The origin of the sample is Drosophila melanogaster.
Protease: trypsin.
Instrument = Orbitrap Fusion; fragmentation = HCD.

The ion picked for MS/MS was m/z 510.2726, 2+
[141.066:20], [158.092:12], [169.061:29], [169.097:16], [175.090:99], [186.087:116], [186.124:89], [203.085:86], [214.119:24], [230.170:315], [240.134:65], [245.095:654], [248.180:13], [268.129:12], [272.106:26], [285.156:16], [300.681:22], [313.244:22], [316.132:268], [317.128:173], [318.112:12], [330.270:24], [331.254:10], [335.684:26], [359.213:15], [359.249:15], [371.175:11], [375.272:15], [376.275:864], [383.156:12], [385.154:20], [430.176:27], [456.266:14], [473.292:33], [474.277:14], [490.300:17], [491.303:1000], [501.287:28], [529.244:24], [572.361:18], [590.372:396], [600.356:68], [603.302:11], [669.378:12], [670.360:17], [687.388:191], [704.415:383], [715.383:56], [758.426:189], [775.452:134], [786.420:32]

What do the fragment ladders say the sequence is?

Taking the precursor at m/z 510.2726 with its charge of 2+, we get a neutral mass of 1018.531 Da.

From a start of water plus a proton (19.018), the y ions read from the C-terminal end:
y1 376.275: +357.257 = K(+229.16)
y2 491.303: +115.028 = D
y3 590.372: +99.069 = V
y4 704.415: +114.043 = N
y5 775.452: +71.037 = A
Interval from the last y ion to the full peptide (MH+): 244.09 = maybe D + E, or M(+15.99) + P; order not shown

b series, reading in from the N-terminus, initial value a proton (1.007):
b2 245.095: +244.088 = maybe D + E, or M(+15.99) + P; order not shown
b3 316.132: +71.037 = A
b4 430.176: +114.044 = N
b5 529.244: +99.068 = V
Beyond the last b ion, up to the whole peptide (MH+, less water): 472.28 = maybe D + K(+229.16); order not shown

Result: [gap 244.088]ANVDK(+229.16), incomplete where a mass is shown.

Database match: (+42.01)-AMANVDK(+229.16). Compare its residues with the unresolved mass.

(+42.01)-AM weighs 244.088, for the gap of 244.088.
Its calculated mass is 1018.532 Da, and the precursor gives 1018.531.

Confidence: 99%
Ion assignments: 158.09 = internal-AN-CO; 175.09 = internal-MA-CO; 186.09 = internal-AN; 186.12 = internal-NV-CO; 203.09 = internal-MA; 214.12 = internal-NV; 230.17 = intact tag; 245.10 = b2; 285.16 = internal-ANV; 316.13 = b3; 317.13 = internal-MAN; 359.25 = y1-NH3; 376.28 = y1; 430.18 = b4; 473.29 = y2-H2O; 474.28 = y2-NH3; 491.30 = y2; 529.24 = b5; 572.36 = y3-H2O; 590.37 = y3; 687.39 = y4-NH3; 704.42 = y4; 758.43 = y5-NH3; 775.45 = y5